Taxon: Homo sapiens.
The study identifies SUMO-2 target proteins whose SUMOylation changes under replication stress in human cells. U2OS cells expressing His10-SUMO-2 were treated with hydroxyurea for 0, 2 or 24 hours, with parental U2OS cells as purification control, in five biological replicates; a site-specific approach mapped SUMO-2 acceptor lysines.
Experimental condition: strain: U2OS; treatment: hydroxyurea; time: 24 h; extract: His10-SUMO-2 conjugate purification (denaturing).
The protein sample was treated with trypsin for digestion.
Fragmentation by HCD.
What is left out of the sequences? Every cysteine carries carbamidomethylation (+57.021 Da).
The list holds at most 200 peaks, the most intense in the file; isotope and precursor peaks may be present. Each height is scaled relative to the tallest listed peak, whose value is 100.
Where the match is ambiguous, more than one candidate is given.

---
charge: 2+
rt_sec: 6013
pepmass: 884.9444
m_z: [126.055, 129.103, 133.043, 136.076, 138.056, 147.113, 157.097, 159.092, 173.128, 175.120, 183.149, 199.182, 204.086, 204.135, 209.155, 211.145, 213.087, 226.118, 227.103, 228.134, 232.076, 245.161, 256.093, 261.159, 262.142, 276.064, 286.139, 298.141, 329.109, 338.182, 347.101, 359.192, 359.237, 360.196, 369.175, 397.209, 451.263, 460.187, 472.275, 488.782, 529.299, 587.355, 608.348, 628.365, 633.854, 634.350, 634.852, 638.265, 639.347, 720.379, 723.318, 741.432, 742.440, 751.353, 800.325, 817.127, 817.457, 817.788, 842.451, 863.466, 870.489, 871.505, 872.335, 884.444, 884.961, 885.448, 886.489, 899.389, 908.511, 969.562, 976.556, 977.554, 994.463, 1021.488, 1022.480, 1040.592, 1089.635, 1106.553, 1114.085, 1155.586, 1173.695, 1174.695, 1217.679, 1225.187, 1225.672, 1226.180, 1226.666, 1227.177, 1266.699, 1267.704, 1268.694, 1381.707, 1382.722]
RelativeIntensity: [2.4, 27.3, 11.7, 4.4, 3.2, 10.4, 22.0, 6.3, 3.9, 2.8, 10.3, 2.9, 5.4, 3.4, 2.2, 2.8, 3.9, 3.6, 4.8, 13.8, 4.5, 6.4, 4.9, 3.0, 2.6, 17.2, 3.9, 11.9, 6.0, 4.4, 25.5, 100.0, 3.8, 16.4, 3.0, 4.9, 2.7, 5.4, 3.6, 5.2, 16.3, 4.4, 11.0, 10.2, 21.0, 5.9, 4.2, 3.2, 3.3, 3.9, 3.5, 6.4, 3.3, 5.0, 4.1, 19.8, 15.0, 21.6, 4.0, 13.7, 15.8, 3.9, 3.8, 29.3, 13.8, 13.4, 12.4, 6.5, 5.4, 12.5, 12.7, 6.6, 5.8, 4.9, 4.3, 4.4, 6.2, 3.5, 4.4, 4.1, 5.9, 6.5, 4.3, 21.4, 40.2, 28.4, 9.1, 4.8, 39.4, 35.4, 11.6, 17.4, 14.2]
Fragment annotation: y1+ +K 147.11, y2+ +D 262.14, y3+ +P 359.19, y4+ +I 472.28, y5+ +G 529.30, y6+ +V 628.37, y8+ +EI 870.49, y9+ +V 969.56, y10+ +A 1040.59, y12+ +PE 1266.70, y12++ 633.85, y13+ +D 1381.71, b1+ +[Carbamyl]-I 157.10, b2+ +A 228.13, b7+ 800.33, b8+ +V 899.39, a1+ 129.10, internal IP-CO 183.15, internal IP 211.15, internal DP 213.09, internal PE 227.10, internal AC 232.08, internal CD 276.06, internal PEA 298.14, internal ACD 347.10, internal PEAV 397.21, immonium C(cam) 133.04, y3+ isotope 360.20, y12++ isotope 634.35, y12++ 2nd isotope 634.85, y12+ isotope 1267.70, y13+ isotope 1382.72
Top candidate: [Carbamyl]-IACDPEAVEIVGIPDK (0.99)
Mods: carbamylation on the N-terminus
Elemental formula: C76H125N19O27S
Intensity explained: 51%
Source protein: General transcription factor II-I repeat domain-containing protein 1 (GTF2IRD1, Q9UHL9)
Residues: 380-395
Organism: Homo sapiens
Observed mass: 1767.874 Da